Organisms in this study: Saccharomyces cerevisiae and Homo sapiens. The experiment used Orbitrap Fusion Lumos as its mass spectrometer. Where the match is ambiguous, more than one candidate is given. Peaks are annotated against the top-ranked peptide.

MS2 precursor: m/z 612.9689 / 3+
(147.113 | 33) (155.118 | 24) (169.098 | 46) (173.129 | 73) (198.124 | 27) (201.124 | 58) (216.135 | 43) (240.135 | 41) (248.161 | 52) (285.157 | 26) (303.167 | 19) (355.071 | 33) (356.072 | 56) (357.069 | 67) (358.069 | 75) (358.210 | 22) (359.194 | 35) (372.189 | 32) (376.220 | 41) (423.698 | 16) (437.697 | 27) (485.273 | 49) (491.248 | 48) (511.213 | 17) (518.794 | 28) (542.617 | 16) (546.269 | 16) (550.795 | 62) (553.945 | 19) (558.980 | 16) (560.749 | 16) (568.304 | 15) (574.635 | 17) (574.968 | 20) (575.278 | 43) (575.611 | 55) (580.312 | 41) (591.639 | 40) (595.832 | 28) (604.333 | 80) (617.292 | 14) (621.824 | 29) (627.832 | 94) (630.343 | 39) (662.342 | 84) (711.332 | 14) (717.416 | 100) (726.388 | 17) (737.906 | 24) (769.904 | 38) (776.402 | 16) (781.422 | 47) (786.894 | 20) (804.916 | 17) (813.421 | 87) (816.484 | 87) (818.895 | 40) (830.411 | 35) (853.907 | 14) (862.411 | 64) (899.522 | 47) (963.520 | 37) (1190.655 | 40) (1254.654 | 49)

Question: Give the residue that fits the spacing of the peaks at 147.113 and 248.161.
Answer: The residue mass of threonine (T) is 101.048, which matches the gap of 101.048.

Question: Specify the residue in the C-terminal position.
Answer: Lysine [K].

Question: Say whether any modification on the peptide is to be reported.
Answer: Yes. What should be reported: phosphorylation on S5 and oxidation on M9.

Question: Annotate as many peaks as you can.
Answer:
- y1, 147.113
- y2, 248.161
- y3, 376.220
- y4, 491.248
- y5, 604.333
- y6, 717.416
- y7, 816.484
- y8, 963.520
- y9^2, 550.795
- y11, 1254.654
- y11^2, 627.832
- y12^2, 711.332
- y14^2, 818.895
- y14^3, 546.269
- y15^2, 862.411
- y15^3, 575.278
- b2, 201.124
- b8^2, 437.697
- b9^2, 511.213
- b10^2, 560.749
- b11^2, 617.292
- y3-H2O, 358.210
- y3-NH3, 359.194
- y8-CH4SO, 899.522
- y9-CH4SO^2, 518.794
- y11-CH4SO, 1190.655
- y11-CH4SO^2, 595.832
- y12-H3PO4^2, 662.342
- y13-H3PO4^2, 726.388
- y14-H3PO4^2, 769.904
- y14-CH4SO^2, 786.894
- y15-H3PO4^2, 813.421
- y15-CH4SO^2, 830.411
- b5-H3PO4, 485.273
- b8-H3PO4, 776.402
- b11-H3PO4^2, 568.304
- a2, 173.129
- p-H3PO4^3, 580.312
- p-CH4SO^3, 591.639
- int(SK-H2O), 198.124
- int(SK), 216.135
- int(SSK-H2O), 285.157
- int(SSK), 303.167
- y15^3 M+1, 575.611

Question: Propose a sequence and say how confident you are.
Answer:
  ISSKS(ph)PGHM(ox)VILDQTK 99%